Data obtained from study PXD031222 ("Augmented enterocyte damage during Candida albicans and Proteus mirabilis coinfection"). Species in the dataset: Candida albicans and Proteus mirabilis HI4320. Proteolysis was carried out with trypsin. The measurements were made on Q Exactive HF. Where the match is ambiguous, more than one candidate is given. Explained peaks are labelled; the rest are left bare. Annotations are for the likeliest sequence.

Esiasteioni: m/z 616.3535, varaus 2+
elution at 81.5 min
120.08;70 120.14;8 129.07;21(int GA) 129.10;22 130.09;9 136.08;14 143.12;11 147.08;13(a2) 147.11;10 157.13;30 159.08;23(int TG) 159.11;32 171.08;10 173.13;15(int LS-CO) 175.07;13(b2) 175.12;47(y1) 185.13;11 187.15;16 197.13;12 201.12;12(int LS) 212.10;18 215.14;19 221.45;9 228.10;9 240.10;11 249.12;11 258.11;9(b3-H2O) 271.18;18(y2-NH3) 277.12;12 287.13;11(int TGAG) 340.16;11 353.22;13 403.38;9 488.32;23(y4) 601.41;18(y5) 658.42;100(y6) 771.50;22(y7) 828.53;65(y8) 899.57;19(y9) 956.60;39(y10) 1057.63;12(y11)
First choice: SSTGAGLGLSIIR - 99%
Modifications: none | Chemical formula: C52H94N16O18 | Mass error: -0.6 ppm | Backbone bonds with an ion: 9 of 12 | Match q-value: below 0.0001 | Source protein: Sensor histidine kinase EnvZ (envZ, B4EZJ4) | Species: Proteus mirabilis | Residues whose order the peaks leave open: S10-I12